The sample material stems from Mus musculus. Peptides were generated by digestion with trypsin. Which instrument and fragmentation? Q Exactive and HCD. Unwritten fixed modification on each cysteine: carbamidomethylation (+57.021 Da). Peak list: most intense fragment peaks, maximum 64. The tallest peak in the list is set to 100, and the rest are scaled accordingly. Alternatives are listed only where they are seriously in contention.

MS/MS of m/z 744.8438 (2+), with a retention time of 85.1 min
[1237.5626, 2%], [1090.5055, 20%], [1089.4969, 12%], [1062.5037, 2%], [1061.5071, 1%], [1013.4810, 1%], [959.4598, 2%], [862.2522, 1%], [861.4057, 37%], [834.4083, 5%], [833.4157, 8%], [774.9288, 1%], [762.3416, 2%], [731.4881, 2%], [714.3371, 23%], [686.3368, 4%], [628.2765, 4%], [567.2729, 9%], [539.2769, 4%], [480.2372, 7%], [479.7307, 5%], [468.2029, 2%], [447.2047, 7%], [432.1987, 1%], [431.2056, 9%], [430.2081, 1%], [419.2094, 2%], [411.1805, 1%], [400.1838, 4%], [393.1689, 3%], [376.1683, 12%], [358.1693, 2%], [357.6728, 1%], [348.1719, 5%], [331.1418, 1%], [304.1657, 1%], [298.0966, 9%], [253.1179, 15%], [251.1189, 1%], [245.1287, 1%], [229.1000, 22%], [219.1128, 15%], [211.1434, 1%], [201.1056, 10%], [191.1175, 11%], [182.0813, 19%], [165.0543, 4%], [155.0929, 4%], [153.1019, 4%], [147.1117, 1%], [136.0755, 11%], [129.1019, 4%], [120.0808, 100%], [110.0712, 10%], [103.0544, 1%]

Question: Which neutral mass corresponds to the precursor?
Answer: Multiplying (m/z − 1.00728) by 2 gives a neutral mass of 1487.673 Da.

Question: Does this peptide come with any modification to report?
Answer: No, there is none to report.

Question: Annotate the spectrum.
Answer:
182.0813	y1
253.1179	y2
400.1838	y3
628.2765	y5
298.0966	b2
411.1805	b3
468.2029	b4
567.2729	b5
714.3371	b6
357.6728	b6^2+
861.4057	b7
431.2056	b7^2+
479.7307	b8^2+
1089.4969	b9
393.1689	b3-H2O
539.2769	a5
833.4157	a7
1061.5071	a9
191.1175	internal FA-CO
201.1056	internal PM-CO
219.1128	internal FA
229.1000	internal PM
245.1287	internal FP
304.1657	internal GVF
331.1418	internal CLG
376.1683	internal FPM
430.2081	internal CLGV
447.2047	internal PMFA
110.0712	Imm-H
120.0808	Imm-F
136.0755	Imm-Y

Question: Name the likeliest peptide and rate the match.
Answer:
- HCLGVFFPMFAY - 99%

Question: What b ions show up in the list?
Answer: b2, b3, b4, b5, b6, b7, b8 and b9.

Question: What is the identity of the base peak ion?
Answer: The ion observed at m/z 120.0808 is Imm-F. It represents the immonium ion of phenylalanine.

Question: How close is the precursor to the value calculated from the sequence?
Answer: The expected m/z is 744.8438, making the error 0.0 ppm.